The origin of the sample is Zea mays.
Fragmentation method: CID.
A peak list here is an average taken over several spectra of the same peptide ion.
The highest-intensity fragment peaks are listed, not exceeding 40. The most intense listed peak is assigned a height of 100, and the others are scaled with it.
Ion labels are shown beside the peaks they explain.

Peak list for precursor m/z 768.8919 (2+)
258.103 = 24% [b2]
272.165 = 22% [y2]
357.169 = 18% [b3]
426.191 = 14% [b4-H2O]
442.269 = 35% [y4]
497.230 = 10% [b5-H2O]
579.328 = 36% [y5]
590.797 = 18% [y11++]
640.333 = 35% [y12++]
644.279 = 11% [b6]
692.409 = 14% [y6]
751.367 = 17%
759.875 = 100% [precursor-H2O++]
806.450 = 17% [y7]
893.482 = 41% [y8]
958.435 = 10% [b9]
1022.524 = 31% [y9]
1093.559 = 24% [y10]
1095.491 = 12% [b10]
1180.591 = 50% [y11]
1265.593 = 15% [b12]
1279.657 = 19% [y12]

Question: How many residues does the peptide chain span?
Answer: Residue count: 14.

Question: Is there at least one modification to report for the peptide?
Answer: No, there is none to report.

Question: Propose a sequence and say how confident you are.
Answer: EQVSAESNLHGIPR
Reliability: 99%

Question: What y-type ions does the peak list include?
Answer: y2, y4, y5, y6, y7, y8, y9, y10, y11 and y12.

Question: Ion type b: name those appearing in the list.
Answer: b2, b3, b6, b9, b10 and b12.

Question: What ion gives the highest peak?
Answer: The signal at m/z 759.875 is annotated precursor-H2O++: the whole peptide after loss of water.

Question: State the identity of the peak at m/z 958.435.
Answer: The ion b9 gives the peak at m/z 958.435; it corresponds to the first 9 residues (EQVSAESNL), charge 1+.